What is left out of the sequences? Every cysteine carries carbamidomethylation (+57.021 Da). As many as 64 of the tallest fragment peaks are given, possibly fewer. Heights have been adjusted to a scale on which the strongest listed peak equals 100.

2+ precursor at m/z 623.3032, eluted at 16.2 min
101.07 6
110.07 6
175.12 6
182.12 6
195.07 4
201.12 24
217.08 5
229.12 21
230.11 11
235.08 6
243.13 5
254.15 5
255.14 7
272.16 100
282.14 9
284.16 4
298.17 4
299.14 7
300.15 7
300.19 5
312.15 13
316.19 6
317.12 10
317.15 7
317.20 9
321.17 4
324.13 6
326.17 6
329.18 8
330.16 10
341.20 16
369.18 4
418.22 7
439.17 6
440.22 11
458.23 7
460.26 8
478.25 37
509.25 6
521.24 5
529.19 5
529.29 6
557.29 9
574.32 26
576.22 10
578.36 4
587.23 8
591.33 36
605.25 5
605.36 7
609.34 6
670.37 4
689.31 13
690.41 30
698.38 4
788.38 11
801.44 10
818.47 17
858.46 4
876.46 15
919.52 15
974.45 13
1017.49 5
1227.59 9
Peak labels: 101.07 is imm. Q, 110.07 is imm. H, 175.12 is y1, 201.12 is a2, 229.12 is b2, 230.11 is internal TQ, 255.14 is y2-NH3, 312.15 is b3-H2O, 329.18 is internal TQV, 330.16 is b3, 439.17 is y3, 440.22 is b4-H2O, 458.23 is b4, 460.26 is y8-H3PO4++, 478.25 is y4-H3PO4, 509.25 is y8++, 557.29 is b5, 574.32 is precursor-H3PO4++, 591.33 is y5-H3PO4, 670.37 is b6, 689.31 is y5, 690.41 is y6-H3PO4, 788.38 is y6, 818.47 is y7-H3PO4, 876.46 is b8-H3PO4, 919.52 is y8-H3PO4, 974.45 is b8, 1017.49 is y8
Hits:
1. DLTQVLHS[+79.9663]PR	0.99
Mods: phosphorylation on S8; Chemical formula: C50H85N16O19P; Monoisotopic mass: 1244.5915 Da; Precursor mass error: +0.3 ppm; Share of listed intensity explained: 54%; Backbone bonds with an ion: 8 of 9; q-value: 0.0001; Precursor neutral mass: 1244.592 Da

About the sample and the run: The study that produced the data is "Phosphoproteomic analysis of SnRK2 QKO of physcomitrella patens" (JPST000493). Recorded for this sample: organism: Physcomitrella patens. The digest was prepared with trypsin. The peptides were measured on TripleTOF 5600.